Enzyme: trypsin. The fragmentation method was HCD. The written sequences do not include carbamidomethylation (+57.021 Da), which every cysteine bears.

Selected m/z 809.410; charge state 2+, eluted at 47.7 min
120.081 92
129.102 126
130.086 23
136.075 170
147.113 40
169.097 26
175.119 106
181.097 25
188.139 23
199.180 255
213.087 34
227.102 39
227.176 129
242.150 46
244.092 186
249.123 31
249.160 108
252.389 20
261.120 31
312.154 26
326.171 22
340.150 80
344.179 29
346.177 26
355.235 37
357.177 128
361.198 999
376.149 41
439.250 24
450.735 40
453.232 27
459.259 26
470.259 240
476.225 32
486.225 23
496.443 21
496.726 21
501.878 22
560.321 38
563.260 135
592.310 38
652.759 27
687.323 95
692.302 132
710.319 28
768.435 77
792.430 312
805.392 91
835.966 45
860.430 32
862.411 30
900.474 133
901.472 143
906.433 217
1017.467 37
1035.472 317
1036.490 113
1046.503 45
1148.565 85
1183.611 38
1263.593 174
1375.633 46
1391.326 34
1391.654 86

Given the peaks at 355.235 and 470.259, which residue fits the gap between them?
The spacing of 115.024 matches aspartate (D), whose residue mass is 115.027.

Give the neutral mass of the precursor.
1616.805 Da. Working: subtract the proton mass 1.00728 from the m/z, then multiply by 2.

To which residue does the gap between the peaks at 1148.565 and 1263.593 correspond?
The gap is 115.028, which matches aspartate (D), residue mass 115.027.

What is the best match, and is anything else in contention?
#1 IIQDIETIESN(deam)WR [very high]

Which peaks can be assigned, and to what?
175.12: y1
199.18: a2
227.18: b2
242.15: int. IQ
244.09: int. QD
344.18: y2-NH3
355.24: b3
357.18: int. IQD
361.20: y2
453.23: b4-NH3
470.26: b4
476.23: y3
563.26: y4
687.32: y11-H2O^2+
692.30: y5
805.39: y6
906.43: y7
1017.47: y8-H2O
1035.47: y8
1148.57: y9
1263.59: y10
1391.65: y11

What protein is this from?
F-box/WD repeat-containing protein 1A (BTRC, Q9Y297), residues 275 to 287 (shared; other genes: 1).